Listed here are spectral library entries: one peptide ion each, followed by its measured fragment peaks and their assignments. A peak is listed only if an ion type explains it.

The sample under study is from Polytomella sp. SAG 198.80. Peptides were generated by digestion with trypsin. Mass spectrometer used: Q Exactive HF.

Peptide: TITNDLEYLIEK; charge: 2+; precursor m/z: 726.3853
129.1021	5	y(1)-H2O
136.0752	3	Y immonium
147.1124	3	y(1)
187.1437	57	a(2)
201.1232	4	int DL-CO
215.1385	14	b(2)
216.0974	4	int TN
229.1175	3	int DL
243.1329	3	int LE
258.1446	8	y(2)-H2O
276.1551	10	y(2)
331.1230	13	int TND
343.1601	3	int NDL
358.1589	5	int DLE
389.2397	14	y(3)
406.1967	14	int LEY
444.2096	6	int ITND
472.2036	5	int NDLE
502.3225	20	y(4)
519.2789	10	int LEYL
521.2242	4	int DLEY
527.2404	5	b(5)-H2O
545.2581	3	b(5)
665.3846	40	y(5)
794.4237	40	y(6)
907.5084	36	y(7)
1022.5397	39	y(8)
1136.5825	42	y(9)
1237.6300	100	y(10)
Reliability: 0.99

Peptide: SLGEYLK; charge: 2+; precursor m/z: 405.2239
129.1023	4	y(1)-H2O
130.0864	2	y(1)-NH3
136.0758	12	Y immonium
147.1128	5	y(1)
173.1285	46	a(2)
187.0713	4	int GE
201.1232	4	b(2)
242.1853	2	y(2)-H2O
249.1595	3	int YL-CO
260.1967	11	y(2)
277.1552	1	int YL
293.1137	1	int EY
300.1552	2	int LGE
332.1237	1	int GEY-H2O
350.1346	36	int GEY
423.2602	14	y(3)
463.2155	3	int LGEY
552.3016	3	y(4)
609.3243	100	y(5)
Reliability: 0.99

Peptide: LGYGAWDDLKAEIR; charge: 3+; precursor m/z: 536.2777
136.0752	27	Y immonium
175.1183	14	y(1)
288.2021	14	y(2)
488.2809	25	y(4)
608.8168	15	y(10)²⁺
616.3763	22	y(5)
637.3284	22	y(11)²⁺
729.4590	24	y(6)
844.4824	41	y(7)
959.5112	100	y(8)
1145.5853	63	y(9)
Reliability: 0.99

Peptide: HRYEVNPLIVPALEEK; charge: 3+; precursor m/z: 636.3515
129.1020	5	y(1)-H2O
400.1948	34	b(6)²⁺
411.2235	7	int PALE
448.7211	31	b(7)²⁺
505.2609	8	b(8)²⁺
518.2838	7	y(4)
586.2717	10	b(4)
589.3209	7	y(5)
686.3699	71	y(6)
782.3619	7	b(6)-NH3
785.4394	22	y(7)
799.3822	100	b(6)
898.5211	31	y(8)
981.5180	16	a(8)
1009.5182	25	b(8)
Reliability: 0.99